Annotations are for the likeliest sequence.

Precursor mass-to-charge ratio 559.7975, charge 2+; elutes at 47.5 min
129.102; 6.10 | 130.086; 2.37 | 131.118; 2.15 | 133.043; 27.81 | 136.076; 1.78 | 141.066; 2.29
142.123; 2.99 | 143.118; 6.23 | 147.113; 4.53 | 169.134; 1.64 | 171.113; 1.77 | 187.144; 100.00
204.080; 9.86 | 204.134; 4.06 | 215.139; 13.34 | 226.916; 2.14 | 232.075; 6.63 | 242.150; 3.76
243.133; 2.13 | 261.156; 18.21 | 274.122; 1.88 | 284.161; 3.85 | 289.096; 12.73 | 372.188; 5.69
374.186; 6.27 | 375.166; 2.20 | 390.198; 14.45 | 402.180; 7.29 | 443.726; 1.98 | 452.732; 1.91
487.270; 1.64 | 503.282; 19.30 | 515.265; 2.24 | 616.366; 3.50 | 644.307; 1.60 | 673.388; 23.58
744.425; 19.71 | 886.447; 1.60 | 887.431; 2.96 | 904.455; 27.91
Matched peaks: {"129.102": "y1-H2O", "130.086": "y1-NH3", "133.043": "Imm-C(cam)", "143.118": "internal GI-CO", "147.113": "y1", "171.113": "internal GI", "187.144": "a2", "204.080": "internal C(+57.02)A-CO", "204.134": "y2", "215.139": "b2", "232.075": "internal C(+57.02)A", "242.150": "internal AGI", "243.133": "internal LE", "261.156": "y3", "274.122": "internal LC(+57.02)", "289.096": "internal C(+57.02)AG", "372.188": "y4-H2O", "375.166": "b3", "390.198": "y4", "402.180": "internal LC(+57.02)AG", "443.726": "y9-H2O^2", "452.732": "y9^2", "503.282": "y5", "616.366": "y6", "673.388": "y7", "744.425": "y8", "886.447": "y9-H2O", "887.431": "y9-NH3", "904.455": "y9"}
Assignment: TLC(+57.02)AGILEGGK [0.99]
Modifications: carbamidomethylation on C3 | Precursor mass error: +0.3 ppm | Observed mass: 1117.580 Da

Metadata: The protein sample was treated with trypsin for digestion. Note that the data were acquired on Orbitrap Exploris 480 with HCD fragmentation.